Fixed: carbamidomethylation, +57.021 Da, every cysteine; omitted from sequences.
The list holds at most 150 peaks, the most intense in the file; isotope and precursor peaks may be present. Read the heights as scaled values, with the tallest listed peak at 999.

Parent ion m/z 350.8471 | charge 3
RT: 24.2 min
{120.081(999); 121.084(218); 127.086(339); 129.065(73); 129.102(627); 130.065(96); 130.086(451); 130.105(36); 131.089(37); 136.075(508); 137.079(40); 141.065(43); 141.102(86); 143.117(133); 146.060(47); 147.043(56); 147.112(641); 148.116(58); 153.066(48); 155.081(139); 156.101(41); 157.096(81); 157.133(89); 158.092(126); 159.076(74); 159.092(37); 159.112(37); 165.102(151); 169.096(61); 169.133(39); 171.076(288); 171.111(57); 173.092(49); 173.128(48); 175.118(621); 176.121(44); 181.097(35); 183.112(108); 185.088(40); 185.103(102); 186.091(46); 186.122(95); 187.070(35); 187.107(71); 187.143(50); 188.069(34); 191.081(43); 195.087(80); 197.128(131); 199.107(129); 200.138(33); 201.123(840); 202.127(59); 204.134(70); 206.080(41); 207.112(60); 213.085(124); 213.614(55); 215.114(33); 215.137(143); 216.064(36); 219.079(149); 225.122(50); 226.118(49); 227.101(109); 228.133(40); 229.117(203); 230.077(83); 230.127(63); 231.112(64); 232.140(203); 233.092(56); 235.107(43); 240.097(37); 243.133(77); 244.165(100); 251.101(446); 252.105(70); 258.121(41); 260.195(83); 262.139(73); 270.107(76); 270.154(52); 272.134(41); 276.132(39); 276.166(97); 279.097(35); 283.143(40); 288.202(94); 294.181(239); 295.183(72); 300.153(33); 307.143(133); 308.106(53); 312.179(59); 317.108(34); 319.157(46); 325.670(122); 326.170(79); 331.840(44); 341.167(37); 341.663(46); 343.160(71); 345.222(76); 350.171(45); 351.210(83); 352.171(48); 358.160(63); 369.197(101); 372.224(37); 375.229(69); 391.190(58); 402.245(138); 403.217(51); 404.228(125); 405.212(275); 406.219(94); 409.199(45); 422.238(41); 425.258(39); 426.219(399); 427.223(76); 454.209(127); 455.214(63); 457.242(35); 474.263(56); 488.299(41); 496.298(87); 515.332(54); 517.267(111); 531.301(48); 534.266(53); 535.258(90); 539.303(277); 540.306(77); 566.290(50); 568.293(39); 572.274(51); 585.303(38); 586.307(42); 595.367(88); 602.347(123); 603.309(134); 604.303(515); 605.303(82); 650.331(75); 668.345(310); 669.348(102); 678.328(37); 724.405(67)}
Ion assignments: 127.086 is a2 | 155.081 is b2 | 158.092 is y1-NH3 | 175.118 is y1 | 176.121 is y1 isotope | 185.103 is y3++ | 213.614 is y4++ | 215.114 is y2-NH3 | 232.140 is y2 | 270.107 is b3 | 270.154 is y5++ | 300.153 is ELG internal | 325.670 is y6-H2O++ | 326.170 is PDI internal | 331.840 is y9+++ | 358.160 is DIE internal | 369.197 is y3 | 426.219 is y4 | 427.223 is y4 isotope | 455.214 is PDIE internal | 539.303 is y5 | 540.306 is y5 isotope | 568.293 is PDIEL internal | 650.331 is y6-H2O | 668.345 is y6 | 669.348 is y6 isotope
Rank 1: GPDIELGHGR 99%
Mods: none | Matched intensity: 21% | Bond coverage: 9 of 9

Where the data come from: Species sampled: Mus musculus. Recorded for this sample: material: male germ cells; fraction: fraction 1. Enzymatic digestion was performed using trypsin. The instrument was Q Exactive HF, and the fragmentation method was HCD.